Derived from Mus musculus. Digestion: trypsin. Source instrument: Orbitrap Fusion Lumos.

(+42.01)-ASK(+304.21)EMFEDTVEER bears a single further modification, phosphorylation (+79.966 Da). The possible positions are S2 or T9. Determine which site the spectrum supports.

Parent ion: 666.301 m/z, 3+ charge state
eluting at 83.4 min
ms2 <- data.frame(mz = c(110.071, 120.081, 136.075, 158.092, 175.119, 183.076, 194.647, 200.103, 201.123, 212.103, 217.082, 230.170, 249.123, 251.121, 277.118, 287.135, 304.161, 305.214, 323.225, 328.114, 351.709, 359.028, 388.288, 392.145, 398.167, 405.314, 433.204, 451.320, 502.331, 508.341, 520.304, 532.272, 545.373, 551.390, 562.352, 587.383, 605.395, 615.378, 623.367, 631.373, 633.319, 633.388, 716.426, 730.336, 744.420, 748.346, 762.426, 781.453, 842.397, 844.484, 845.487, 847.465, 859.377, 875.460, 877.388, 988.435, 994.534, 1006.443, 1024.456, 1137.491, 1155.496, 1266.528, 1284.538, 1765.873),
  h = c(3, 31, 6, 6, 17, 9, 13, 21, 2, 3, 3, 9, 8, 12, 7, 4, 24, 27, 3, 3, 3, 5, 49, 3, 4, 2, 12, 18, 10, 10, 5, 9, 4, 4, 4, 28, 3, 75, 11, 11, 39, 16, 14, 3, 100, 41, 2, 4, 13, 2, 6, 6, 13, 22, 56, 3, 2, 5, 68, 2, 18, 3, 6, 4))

Modified at S2: (+42.01)-AS(+79.97)K(+304.21)EMFEDTVEER. y6 at 748.346, y7 at 877.388 and y8 at 1024.456 can be matched with the modification on S2, but not with it on T9.

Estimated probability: 0.99
Peak assignments: [(175.12, "y1"), (304.16, "y2"), (433.20, "y3"), (532.27, "y4"), (633.32, "y5"), (748.35, "y6"), (877.39, "y7"), (1024.46, "y8"), (1155.50, "y9"), (1284.54, "y10"), (842.40, "b4"), (158.09, "y1-NH3"), (287.14, "y2-NH3"), (730.34, "y6-H2O"), (859.38, "y7-H2O"), (1006.44, "y8-H2O"), (1137.49, "y9-H2O"), (1266.53, "y10-H2O"), (183.08, "b2-H3PO4"), (615.38, "b3-H3PO4"), (744.42, "b4-H3PO4"), (875.46, "b5-H3PO4"), (201.12, "TV internal"), (217.08, "DT internal"), (249.12, "FE-CO internal"), (277.12, "FE internal"), (392.15, "FED internal"), (562.35, "K(+304.21)E internal"), (120.08, "F immonium"), (305.21, "tag ion")]